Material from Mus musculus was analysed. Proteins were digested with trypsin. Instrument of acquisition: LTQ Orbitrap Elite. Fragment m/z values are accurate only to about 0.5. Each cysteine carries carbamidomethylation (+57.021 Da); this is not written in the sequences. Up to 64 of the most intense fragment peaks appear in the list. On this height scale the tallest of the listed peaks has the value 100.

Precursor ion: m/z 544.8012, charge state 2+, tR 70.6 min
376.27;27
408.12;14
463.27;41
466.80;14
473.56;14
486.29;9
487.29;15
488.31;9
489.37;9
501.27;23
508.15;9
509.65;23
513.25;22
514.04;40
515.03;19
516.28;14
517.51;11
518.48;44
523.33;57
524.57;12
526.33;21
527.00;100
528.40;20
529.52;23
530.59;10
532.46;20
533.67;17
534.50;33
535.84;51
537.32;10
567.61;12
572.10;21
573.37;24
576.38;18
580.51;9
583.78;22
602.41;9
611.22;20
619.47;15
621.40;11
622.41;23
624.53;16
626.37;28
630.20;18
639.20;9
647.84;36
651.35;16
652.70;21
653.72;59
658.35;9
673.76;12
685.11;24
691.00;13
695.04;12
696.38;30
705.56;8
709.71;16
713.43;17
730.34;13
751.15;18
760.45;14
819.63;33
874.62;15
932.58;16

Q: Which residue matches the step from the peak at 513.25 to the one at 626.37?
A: The distance between the peaks is 113.12, which fits the residue mass of leucine or isoleucine (L/I), 113.08.

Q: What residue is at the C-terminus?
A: Lysine, symbol K.

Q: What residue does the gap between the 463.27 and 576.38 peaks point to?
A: The gap equals 113.11 and corresponds to leucine or isoleucine (L/I), which has a residue mass of 113.08.

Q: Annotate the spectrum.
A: 376.27 y3; 463.27 y4; 513.25 b4; 535.84 precursor-H2O^2; 576.38 y5; 626.37 b5; 696.38 b6-NH3; 713.43 b6; 819.63 y7; 932.58 y8

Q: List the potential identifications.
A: (+43.01)-LINELSTQK (fairly confident)